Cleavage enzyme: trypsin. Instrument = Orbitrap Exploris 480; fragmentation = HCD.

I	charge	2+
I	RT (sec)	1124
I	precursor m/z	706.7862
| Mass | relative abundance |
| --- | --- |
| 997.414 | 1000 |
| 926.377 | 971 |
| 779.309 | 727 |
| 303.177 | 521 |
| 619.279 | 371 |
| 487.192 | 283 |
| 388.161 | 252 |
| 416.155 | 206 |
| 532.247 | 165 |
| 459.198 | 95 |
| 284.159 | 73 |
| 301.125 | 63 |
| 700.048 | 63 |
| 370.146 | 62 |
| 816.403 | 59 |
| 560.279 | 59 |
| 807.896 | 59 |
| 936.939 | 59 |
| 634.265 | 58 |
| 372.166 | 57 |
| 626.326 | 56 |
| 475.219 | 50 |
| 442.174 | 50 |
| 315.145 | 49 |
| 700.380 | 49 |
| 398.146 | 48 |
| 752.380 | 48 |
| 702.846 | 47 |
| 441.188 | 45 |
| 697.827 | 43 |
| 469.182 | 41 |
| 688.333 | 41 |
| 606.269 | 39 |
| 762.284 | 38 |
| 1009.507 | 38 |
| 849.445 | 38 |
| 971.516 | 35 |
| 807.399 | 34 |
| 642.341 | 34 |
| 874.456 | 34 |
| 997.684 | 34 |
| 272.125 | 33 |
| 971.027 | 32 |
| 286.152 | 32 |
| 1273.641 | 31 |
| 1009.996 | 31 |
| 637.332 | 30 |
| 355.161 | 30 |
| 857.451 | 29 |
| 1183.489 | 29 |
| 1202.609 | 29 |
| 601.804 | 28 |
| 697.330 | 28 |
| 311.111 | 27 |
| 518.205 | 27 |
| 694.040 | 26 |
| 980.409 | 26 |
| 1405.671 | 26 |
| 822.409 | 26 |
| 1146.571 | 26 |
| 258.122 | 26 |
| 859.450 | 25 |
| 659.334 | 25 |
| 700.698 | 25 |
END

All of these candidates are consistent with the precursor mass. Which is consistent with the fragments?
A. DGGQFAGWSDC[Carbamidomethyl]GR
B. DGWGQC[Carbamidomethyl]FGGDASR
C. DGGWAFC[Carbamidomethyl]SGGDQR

C
b and y ion matches: 1 for A, 3 for B and 10 for C.

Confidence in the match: 0.99
Annotated peaks:
m/z 997.41: y9
m/z 926.38: y8
m/z 779.31: y7
m/z 303.18: y2
m/z 619.28: y6
m/z 487.19: b5
m/z 388.16: a4
m/z 416.16: b4
m/z 532.25: y5
m/z 459.20: a5
m/z 634.27: b6
m/z 372.17: internal GGWA
m/z 315.15: internal GWA
m/z 398.15: b4-H2O
m/z 469.18: b5-H2O
m/z 606.27: a6
m/z 762.28: y7-NH3
m/z 286.15: y2-NH3
m/z 1183.49: y10
m/z 258.12: internal WA